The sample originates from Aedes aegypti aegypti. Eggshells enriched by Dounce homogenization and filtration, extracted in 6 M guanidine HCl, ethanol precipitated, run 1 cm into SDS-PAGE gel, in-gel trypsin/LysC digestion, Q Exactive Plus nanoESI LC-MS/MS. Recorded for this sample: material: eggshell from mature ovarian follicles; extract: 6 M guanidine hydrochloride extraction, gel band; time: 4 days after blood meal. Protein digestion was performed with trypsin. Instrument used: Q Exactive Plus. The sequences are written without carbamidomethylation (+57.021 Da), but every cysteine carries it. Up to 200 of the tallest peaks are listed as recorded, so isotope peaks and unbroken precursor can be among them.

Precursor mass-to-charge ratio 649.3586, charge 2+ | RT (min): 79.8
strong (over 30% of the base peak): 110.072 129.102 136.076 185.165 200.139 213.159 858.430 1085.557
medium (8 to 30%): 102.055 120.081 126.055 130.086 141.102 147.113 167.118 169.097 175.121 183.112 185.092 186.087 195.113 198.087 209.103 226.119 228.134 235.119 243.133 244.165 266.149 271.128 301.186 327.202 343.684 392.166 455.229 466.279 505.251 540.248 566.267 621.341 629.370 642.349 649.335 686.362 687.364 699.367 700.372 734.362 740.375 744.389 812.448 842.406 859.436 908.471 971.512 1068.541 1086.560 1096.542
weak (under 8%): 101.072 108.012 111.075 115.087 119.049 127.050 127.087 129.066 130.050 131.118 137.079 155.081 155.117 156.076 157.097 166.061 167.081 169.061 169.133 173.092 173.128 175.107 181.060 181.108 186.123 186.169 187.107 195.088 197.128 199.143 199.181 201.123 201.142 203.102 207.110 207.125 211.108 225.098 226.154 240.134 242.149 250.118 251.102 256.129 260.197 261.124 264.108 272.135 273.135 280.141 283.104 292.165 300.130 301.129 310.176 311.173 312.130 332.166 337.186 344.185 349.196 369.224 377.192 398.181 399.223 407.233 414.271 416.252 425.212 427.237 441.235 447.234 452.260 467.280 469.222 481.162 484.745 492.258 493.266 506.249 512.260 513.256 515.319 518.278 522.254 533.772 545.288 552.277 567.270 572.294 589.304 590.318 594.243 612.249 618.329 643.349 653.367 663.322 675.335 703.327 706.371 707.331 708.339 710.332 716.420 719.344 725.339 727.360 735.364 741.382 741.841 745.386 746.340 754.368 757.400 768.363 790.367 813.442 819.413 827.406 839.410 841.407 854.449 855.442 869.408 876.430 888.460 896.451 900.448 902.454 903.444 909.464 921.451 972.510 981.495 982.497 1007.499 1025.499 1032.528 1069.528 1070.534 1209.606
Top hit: VLNLNDNTIGPK
Certainty: very strong
Calculated mass: 1296.7038 Da
Mass error: -0.9 ppm
Backbone bonds with an ion: 9 of 11
Annotated peaks: 185.165 = a2 | 858.430 = y8 | 1085.557 = y10 | 213.159 = b2 | 129.102 = y1-H2O | 301.186 = y3 | 971.512 = y9 | 327.202 = b3 | 1086.560 = y10 13C | 744.389 = y7 | 859.436 = y8 13C | 130.086 = y1-NH3 | 147.113 = y1 | 244.165 = y2 | 414.271 = y4 | 226.154 = y2-H2O | 972.510 = y9 13C | 745.386 = y7 13C | 841.407 = y8-NH3 | 310.176 = b3-NH3 | 515.319 = y5 | 186.169 = a2 13C | 727.360 = y7-NH3